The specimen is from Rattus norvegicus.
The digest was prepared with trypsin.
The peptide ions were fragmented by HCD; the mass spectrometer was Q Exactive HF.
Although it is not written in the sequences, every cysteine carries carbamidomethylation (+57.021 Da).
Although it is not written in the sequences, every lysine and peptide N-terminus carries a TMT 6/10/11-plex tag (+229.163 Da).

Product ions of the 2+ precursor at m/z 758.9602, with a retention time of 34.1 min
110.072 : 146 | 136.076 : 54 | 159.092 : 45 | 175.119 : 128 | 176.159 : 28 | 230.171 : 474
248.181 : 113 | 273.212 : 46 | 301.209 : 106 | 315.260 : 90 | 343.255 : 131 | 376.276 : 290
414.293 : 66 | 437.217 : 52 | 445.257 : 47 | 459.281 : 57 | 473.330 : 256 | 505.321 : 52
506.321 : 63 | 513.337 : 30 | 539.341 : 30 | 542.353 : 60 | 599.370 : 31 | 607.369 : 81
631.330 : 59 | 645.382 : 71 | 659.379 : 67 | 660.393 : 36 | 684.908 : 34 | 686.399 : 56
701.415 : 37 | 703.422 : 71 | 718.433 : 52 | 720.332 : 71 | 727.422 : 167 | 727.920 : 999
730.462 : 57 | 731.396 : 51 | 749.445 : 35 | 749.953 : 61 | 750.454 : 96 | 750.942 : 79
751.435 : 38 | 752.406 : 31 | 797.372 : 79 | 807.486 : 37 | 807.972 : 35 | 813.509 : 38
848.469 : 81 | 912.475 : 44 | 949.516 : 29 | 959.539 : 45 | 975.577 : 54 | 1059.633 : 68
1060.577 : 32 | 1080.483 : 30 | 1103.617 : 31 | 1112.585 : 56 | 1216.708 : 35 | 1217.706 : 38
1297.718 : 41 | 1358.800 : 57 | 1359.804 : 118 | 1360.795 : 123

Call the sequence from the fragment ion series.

The precursor has m/z 758.9602 and charge 2+, which gives a neutral mass of 1515.906 Da.

The y ladder begins at 19.018 (water plus a proton) and is read from the C-terminus:
y1 376.276: +357.258 = K(+229.16)
y2 505.321: +129.045 = E
y(n) 718.433: +213.112 = tentatively G + R, or N + V, order unknown
y(n) 975.577: +257.144 = tentatively R + T, order unknown
y(n) 1103.617: +128.040 = Q
y(n) 1216.708: +113.091 = L/I
Gap between the last y ion and the whole peptide (MH+): 300.21 = A with the terminal +229.16

b series | from N-terminus | start H+ (1.007):
b1 301.209: +300.202 = A with the terminal +229.16
b2 414.293: +113.084 = L/I
b3 542.353: +128.060 = Q
b4 599.370: +57.017 = G
b5 686.399: +87.029 = S

The complement of y 718.433 lies 113.09 from b 686.399: L/I

Sequence with mass gaps: ALQGSL[gap 213.112]EK. L stands for leucine or isoleucine, which have the same mass.

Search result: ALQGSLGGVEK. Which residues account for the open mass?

- GGV: calculated 213.111, observed 213.112
The whole peptide comes to 1515.903 Da, against 1515.906 measured.

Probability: 99%
Peak identities: 230.171 (cleaved tag) | 273.212 (a1) | 301.209 (b1) | 376.276 (y1) | 414.293 (b2) | 505.321 (y2) | 542.353 (b3) | 599.370 (b4) | 686.399 (b5) | 701.415 (y5-NH3) | 718.433 (y5) | 749.953 (prec-H2O^2+) | 750.454 (prec-NH3^2+) | 813.509 (y6-H2O) | 975.577 (y8) | 1103.617 (y9) | 1216.708 (y10) | 1217.706 (y10 iso1)
Likely interfering peptide: YTMGDAPDFDR [z=2] - 175.119 (y1) | 437.217 (y3) | 720.332 (y6) | 797.372 (b5) | 1080.483 (b8)